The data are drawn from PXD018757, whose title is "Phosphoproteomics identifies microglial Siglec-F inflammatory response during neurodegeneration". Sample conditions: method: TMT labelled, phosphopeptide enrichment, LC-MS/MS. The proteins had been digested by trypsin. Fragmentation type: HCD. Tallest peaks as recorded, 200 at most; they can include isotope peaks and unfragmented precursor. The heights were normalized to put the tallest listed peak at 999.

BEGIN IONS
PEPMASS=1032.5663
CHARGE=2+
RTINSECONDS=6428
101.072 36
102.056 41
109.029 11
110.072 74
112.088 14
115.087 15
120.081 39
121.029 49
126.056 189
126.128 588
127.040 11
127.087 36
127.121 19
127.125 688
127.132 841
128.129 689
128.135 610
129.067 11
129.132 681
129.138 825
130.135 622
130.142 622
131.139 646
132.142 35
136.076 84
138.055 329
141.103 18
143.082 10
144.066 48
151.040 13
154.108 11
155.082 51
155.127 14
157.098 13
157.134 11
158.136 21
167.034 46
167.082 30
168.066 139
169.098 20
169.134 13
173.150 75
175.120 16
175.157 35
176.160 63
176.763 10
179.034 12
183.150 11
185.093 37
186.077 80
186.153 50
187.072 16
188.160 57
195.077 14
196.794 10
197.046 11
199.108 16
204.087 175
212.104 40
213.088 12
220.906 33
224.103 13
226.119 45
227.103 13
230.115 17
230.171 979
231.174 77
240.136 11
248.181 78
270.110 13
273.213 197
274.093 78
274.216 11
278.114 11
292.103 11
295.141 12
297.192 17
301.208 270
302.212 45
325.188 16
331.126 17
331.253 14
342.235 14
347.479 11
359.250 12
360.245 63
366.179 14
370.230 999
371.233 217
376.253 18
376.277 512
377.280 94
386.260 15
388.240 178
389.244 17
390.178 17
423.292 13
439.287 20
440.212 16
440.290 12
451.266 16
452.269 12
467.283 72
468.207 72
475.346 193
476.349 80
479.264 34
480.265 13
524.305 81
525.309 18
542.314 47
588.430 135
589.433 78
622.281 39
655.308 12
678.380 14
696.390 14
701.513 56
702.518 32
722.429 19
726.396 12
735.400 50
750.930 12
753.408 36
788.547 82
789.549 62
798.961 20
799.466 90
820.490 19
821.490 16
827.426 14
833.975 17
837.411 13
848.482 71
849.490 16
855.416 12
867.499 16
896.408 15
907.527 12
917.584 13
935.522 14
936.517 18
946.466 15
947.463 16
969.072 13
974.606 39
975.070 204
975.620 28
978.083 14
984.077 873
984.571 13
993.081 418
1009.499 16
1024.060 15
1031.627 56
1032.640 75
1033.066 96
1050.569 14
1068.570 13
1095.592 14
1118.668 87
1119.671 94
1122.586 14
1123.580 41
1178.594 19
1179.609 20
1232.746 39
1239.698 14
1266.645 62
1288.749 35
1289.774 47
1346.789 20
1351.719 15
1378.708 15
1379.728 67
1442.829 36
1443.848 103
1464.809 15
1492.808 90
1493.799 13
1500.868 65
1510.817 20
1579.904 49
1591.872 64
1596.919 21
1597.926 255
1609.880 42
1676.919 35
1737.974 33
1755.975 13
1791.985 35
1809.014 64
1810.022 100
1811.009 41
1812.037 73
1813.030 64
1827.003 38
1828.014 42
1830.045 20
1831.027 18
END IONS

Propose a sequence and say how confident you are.
[TMT6plex]-AS[Phospho]PGPGGLSGGESLLVK[TMT6plex] - confident, 99%

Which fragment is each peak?
| m/z | ion |
|---|---|
| 376.277 | y1 |
| 475.346 | y2 |
| 588.430 | y3 |
| 701.513 | y4 |
| 788.547 | y5 |
| 917.584 | y6 |
| 974.606 | y7 |
| 1118.668 | y9 |
| 1596.919 | y15 |
| 798.961 | y15^2+ |
| 301.208 | b1 |
| 468.207 | b2 |
| 622.281 | b4 |
| 946.466 | b8 |
| 359.250 | y1-NH3 |
| 1579.904 | y15-NH3 |
| 370.230 | b2-H3PO4 |
| 467.283 | b3-H3PO4 |
| 524.305 | b4-H3PO4 |
| 678.380 | b6-H3PO4 |
| 735.400 | b7-H3PO4 |
| 848.482 | b8-H3PO4 |
| 935.522 | b9-H3PO4 |
| 1178.594 | b12-H3PO4 |
| 1378.708 | b14-H3PO4 |
| 273.213 | a1 |
| 440.212 | a2 |
| 212.104 | int GPG |
| 325.188 | int PGGL |
| 331.126 | int SGGE |
| 366.179 | int PGPGG |
| 479.264 | int PGPGGL |
| 102.056 | imm E |
| 230.171 | whole tag |
| 126.128 | tag reporter |
| 127.121 | tag reporter |
| 127.125 | tag reporter |
| 127.132 | tag reporter |
| 128.129 | tag reporter |
| 128.135 | tag reporter |
| 129.132 | tag reporter |
| 129.138 | tag reporter |
| 130.135 | tag reporter |
| 130.142 | tag reporter |
| 131.139 | tag reporter |
| 132.142 | tag reporter isotope |
| 231.174 | whole tag isotope |
| 274.216 | a1 isotope |
| 302.212 | b1 isotope |
| 371.233 | b2-H3PO4 isotope |
| 377.280 | y1 isotope |
| 476.349 | y2 isotope |
| 480.265 | int PGPGGL isotope |
| 525.309 | b4-H3PO4 isotope |
| 589.433 | y3 isotope |
| 702.518 | y4 isotope |
| 789.549 | y5 isotope |
| 849.490 | b8-H3PO4 isotope |
| 947.463 | b8 isotope |
| 1119.671 | y9 isotope |